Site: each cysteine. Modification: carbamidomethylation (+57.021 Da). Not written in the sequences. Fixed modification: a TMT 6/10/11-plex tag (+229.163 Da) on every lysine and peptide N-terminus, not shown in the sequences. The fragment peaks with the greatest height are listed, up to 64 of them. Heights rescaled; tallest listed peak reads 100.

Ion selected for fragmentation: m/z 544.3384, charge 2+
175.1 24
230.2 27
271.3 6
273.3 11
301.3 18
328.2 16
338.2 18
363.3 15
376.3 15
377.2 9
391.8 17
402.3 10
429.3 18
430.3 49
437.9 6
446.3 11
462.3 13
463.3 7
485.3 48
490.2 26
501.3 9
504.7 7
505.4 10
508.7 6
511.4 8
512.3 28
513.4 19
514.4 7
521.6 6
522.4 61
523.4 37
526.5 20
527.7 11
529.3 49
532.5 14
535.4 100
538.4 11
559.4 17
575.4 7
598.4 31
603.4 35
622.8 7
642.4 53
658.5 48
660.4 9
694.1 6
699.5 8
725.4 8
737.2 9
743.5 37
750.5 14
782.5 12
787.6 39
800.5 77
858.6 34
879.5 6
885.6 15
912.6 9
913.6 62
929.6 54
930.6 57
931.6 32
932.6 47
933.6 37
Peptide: AEVLTGLR (confidence 99%)
Modifications: only the fixed ones; Chemical formula: C45[13C]4H87N12[15N]O14; Monoisotopic mass: 1086.6600 Da; Precursor mass error: +2.1 ppm; Intensity explained: 45%; Bond coverage: 7 of 7; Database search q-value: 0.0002; Taxon: Homo sapiens; Neutral mass: 1086.662 Da; Order taken from the database: none
Fragment annotation: 175.1 (y1) | 446.3 (y4) | 559.4 (y5) | 658.5 (y6) | 787.6 (y7) | 301.3 (b1) | 430.3 (b2) | 529.3 (b3) | 642.4 (b4) | 743.5 (b5) | 800.5 (b6) | 913.6 (b7) | 328.2 (y3-NH3) | 429.3 (y4-NH3) | 511.4 (b3-H2O) | 725.4 (b5-H2O) | 782.5 (b6-H2O) | 273.3 (a1) | 402.3 (a2) | 501.3 (a3) | 885.6 (a7) | 535.4 (precursor-H2O++)

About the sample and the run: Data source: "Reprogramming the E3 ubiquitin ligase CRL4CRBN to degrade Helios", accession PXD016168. organism=Homo sapiens. Experimental condition: run type: fraction series; strain: Jurkat; material: cells; health: T-cell acute lymphoblastic leukemia cell line; time: 4 hours; tmt channels: vehicle (DMSO) x3, ALV1 1 µM, ALV2 1 µM; fraction: 9. The peptides result from digestion with trypsin. Fragment spectra were generated by CID and measured on Orbitrap Fusion Lumos. Fragment tolerance: 0.5 m/z.